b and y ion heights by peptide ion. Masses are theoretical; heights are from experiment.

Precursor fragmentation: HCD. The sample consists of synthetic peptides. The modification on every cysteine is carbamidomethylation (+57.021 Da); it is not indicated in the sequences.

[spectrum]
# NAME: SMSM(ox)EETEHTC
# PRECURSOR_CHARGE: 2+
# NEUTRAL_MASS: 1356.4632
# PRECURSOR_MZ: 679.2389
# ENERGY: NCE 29
m/z  int  label
1139.398  1.000  y9
905.331  0.940  y7
570.203  0.740  y9^2
647.245  0.680  y5
219.080  0.510  b2
776.288  0.490  y6
1052.366  0.350  y8
417.155  0.300  y3
280.096  0.260  y2
306.112  0.240  b3
179.048  0.220  y1
526.687  0.170  y8^2
546.198  0.150  y4
635.723  0.120  y10^2
582.190  0.090  b5
453.147  0.060  b4
711.232  0.040  b6
1078.382  0.040  b9

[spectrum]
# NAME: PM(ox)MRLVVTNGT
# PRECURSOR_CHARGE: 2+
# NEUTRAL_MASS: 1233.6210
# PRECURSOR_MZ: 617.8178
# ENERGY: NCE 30
m/z  int  label
843.458  1.000  b7
744.390  0.694  b6
422.233  0.588  b7^2
472.756  0.435  b8^2
372.698  0.400  b6^2
944.506  0.388  b8
558.289  0.365  b10^2
529.778  0.318  b9^2
120.066  0.282  y1
245.095  0.212  b2
177.087  0.188  y2
1058.549  0.188  b9
392.178  0.165  y4
291.130  0.153  y3
990.540  0.153  y9
491.246  0.094  y5
323.164  0.082  b5^2
645.321  0.082  b5
532.237  0.071  b4
1115.570  0.059  b10
1137.575  0.035  y10

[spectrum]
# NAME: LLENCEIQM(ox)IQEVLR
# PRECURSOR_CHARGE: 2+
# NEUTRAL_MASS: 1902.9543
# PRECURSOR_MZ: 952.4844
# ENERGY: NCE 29
m/z  int  label
1032.551  1.000  y8
644.373  0.600  y5
1145.635  0.480  y9
904.492  0.430  y7
288.203  0.370  y2
757.457  0.370  y6
516.314  0.360  y4
227.175  0.310  b2
1274.677  0.290  y10
175.119  0.280  y1
387.271  0.270  y3
759.334  0.220  b6
470.261  0.150  b4
1434.708  0.150  y11
356.218  0.130  b3
630.292  0.130  b5
774.879  0.130  y12^2
872.418  0.110  b7
839.400  0.100  y13^2
717.858  0.090  y11^2
1147.512  0.090  b9
1548.751  0.090  y12
1000.477  0.070  b8
1260.596  0.070  b10
895.942  0.050  y14^2
1677.793  0.040  y13
1388.655  0.030  b11
516.779  0.020  y8^2
1616.766  0.020  b13
573.321  0.010  y9^2
1517.697  0.010  b12

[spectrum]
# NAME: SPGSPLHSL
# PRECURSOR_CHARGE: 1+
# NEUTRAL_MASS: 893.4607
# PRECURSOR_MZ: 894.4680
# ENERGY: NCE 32
m/z  int  label
356.193  1.000  y3
566.330  0.840  y5
676.341  0.480  b7
710.383  0.330  y7
763.373  0.270  b8
329.146  0.230  b4
653.362  0.230  y6
469.277  0.220  y4
539.282  0.210  b6
807.436  0.180  y8
242.114  0.120  b3
185.092  0.050  b2
426.198  0.040  b5

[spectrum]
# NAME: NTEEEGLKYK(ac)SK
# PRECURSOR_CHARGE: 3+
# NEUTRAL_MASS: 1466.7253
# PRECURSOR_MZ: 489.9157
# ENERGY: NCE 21
m/z  int  label
626.825  1.000  y10^2
677.348  0.320  y11^2
562.303  0.260  y9^2
216.098  0.200  b2
497.782  0.090  y8^2
433.261  0.070  y7^2
567.314  0.050  y4
348.208  0.020  y5^2

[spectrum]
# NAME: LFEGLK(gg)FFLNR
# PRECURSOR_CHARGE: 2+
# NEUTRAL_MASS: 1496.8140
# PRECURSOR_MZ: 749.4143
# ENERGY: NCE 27
m/z  int  label
1108.626  1.000  y8
696.383  0.950  y5
938.521  0.790  y6
692.872  0.780  y10^2
619.338  0.710  y9^2
1237.669  0.670  y9
261.160  0.610  b2
549.314  0.470  y4
802.446  0.340  b6
289.162  0.330  y2
402.246  0.330  y3
554.817  0.300  y8^2
1051.605  0.210  y7
390.202  0.190  b3
447.224  0.190  b4
560.308  0.170  b5
949.514  0.170  b7
175.119  0.160  y1
1096.583  0.160  b8
1209.667  0.120  b9
469.764  0.080  y6^2
526.306  0.070  y7^2
1323.710  0.060  b10
1384.737  0.050  y10

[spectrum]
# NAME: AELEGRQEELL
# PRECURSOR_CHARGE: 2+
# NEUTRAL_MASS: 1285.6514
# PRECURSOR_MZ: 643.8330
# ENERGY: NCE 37
m/z  int  label
1042.480  1.000  b9
201.087  0.760  b2
973.495  0.490  y8
844.452  0.470  y7
1086.579  0.410  y9
913.437  0.330  b8
245.186  0.210  y2
132.102  0.170  y1
314.171  0.100  b3
656.336  0.100  b6
1155.564  0.090  b10
784.395  0.060  b7
787.431  0.040  y6
457.222  0.010  b8^2
1215.622  0.010  y10

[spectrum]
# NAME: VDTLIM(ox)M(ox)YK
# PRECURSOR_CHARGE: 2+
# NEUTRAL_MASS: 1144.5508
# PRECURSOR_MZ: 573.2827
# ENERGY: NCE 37
m/z  int  label
215.103  1.000  b2
717.331  0.598  y5
604.247  0.500  y4
316.150  0.413  b3
457.212  0.348  y3
310.176  0.250  y2
830.415  0.163  y6
147.113  0.141  y1
931.463  0.120  y7
1046.490  0.076  y8
359.169  0.054  y5^2
429.234  0.033  b4
415.711  0.011  y6^2
466.235  0.011  y7^2

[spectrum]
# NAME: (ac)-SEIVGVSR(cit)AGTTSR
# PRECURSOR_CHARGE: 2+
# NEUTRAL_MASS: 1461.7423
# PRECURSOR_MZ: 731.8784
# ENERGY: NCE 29
m/z  int  label
992.512  1.000  y10
372.177  0.880  b3
836.422  0.630  y8
528.266  0.490  b5
1091.580  0.370  y11
471.245  0.350  b4
592.305  0.280  y6
521.268  0.210  y5
935.490  0.180  y9
259.092  0.170  b2
627.335  0.130  b6
749.390  0.120  y7
464.246  0.070  y4
546.294  0.070  y11^2
363.199  0.060  y3
130.050  0.030  b1
262.151  0.030  y2
714.367  0.030  b7

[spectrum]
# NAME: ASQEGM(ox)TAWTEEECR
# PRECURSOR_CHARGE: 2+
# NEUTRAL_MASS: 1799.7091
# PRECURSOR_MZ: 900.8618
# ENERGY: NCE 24
m/z  int  label
1009.404  1.000  y7
823.325  0.946  y6
1385.546  0.518  y11
1080.442  0.500  y8
1181.489  0.428  y9
821.827  0.339  y13^2
722.277  0.322  y5
1514.589  0.268  y12
593.235  0.250  y4
792.319  0.250  b8
978.399  0.232  b9
416.178  0.214  b4
464.192  0.214  y3
335.150  0.179  y2
1328.525  0.179  y10
620.234  0.143  b6
757.798  0.125  y12^2
287.135  0.089  b3
721.282  0.089  b7
175.119  0.071  y1
1079.446  0.071  b10
1208.489  0.071  b11
473.199  0.054  b5
865.343  0.054  y14^2
693.277  0.036  y11^2
1337.531  0.036  b12
1466.574  0.036  b13
1626.605  0.036  b14

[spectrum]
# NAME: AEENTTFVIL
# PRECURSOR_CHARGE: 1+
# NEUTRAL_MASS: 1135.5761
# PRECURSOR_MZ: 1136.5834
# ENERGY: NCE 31
m/z  int  label
201.087  1.000  b2
793.336  0.867  b7
545.220  0.817  b5
892.405  0.650  b8
646.268  0.633  b6
330.130  0.600  b3
444.173  0.583  b4

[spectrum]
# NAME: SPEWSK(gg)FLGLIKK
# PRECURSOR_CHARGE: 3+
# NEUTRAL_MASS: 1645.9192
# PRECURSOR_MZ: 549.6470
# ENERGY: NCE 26
m/z  int  label
731.924  1.000  y11^2
558.397  0.773  y5
667.403  0.648  y10^2
574.364  0.318  y9^2
780.451  0.307  y12^2
185.092  0.284  b2
671.481  0.273  y6
314.135  0.227  b3
147.113  0.171  y1
545.272  0.171  b8^2
818.550  0.171  y7
976.452  0.171  b7
388.292  0.125  y3
488.730  0.125  b7^2
500.214  0.102  b4
336.244  0.080  y6^2
409.779  0.068  y7^2
829.384  0.068  b6

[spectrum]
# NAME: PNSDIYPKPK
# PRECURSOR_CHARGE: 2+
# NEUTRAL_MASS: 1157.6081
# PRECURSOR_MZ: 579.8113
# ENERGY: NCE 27
m/z  int  label
947.520  1.000  y8
244.166  0.980  y2
212.103  0.870  b2
469.313  0.710  y4
632.377  0.640  y5
1061.563  0.590  y9
414.162  0.540  b4
690.309  0.420  b6
745.461  0.410  y6
527.246  0.340  b5
147.113  0.300  y1
299.135  0.260  b3
860.488  0.260  y7
531.285  0.230  y9^2
915.457  0.170  b8
372.261  0.080  y3
506.759  0.080  b9^2
787.362  0.050  b7
474.263  0.030  y8^2

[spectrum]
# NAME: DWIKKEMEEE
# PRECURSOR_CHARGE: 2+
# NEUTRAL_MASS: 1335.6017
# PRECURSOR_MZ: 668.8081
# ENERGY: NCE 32
m/z  int  label
302.114  1.000  b2
922.419  0.299  y7
148.060  0.260  y1
611.295  0.182  y9^2
794.324  0.143  y6
1035.503  0.143  y8
595.282  0.117  b9^2
415.198  0.104  b3
518.255  0.104  y8^2
800.430  0.078  b6
277.103  0.052  y2
530.760  0.052  b8^2
931.471  0.052  b7
1060.513  0.052  b8
406.146  0.039  y3
537.186  0.026  y4